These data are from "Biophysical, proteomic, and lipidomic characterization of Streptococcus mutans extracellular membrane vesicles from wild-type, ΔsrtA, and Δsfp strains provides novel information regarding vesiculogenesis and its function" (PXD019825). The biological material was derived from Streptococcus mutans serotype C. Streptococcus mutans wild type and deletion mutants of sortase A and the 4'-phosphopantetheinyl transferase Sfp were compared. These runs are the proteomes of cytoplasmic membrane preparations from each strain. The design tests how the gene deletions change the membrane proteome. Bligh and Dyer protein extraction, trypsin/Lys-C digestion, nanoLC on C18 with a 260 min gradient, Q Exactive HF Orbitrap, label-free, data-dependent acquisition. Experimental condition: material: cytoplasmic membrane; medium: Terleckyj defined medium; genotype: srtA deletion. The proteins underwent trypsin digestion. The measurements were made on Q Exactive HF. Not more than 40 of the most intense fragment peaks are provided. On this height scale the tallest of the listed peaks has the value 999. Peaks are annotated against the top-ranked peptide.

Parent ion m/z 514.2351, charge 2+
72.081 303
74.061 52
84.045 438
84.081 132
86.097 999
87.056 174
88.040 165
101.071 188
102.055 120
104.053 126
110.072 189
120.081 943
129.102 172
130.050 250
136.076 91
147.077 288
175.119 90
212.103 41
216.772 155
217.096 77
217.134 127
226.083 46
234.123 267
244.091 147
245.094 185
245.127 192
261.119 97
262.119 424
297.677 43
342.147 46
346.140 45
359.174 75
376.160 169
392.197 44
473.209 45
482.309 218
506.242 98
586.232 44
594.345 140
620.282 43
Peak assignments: 147.08 = y1 +Q | 261.12 = y2 +N | 262.12 = b2 +NF | 376.16 = b3 +N | 473.21 = b4 +P | 620.28 = b5 +F | 130.05 = y1-NH3 | 244.09 = y2-NH3 | 245.09 = b2-NH3 | 87.06 = a1 | 234.12 = a2 | 212.10 = internal-NP | 217.13 = internal-PF-CO | 245.13 = internal-PF | 359.17 = internal-FNP | 392.20 = internal-PFF | 506.24 = internal-FNPF | 84.05 = imm Q-NH3 | 101.07 = imm Q | 120.08 = imm F
Interpretation: NFNPFFNQ
How sure: 98%
Next best: none in contention
Modified residues: none | Calculated mass: 1026.4559 Da | Mass error: -0.3 ppm | Intensity explained: 57% | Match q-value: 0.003 | Source protein: MBL fold metallo-hydrolase (IGS65_001735, A0AAX1K448) | Location: 205-212 | Neutral mass: 1026.456 Da | Order not shown by the fragments: N1-F2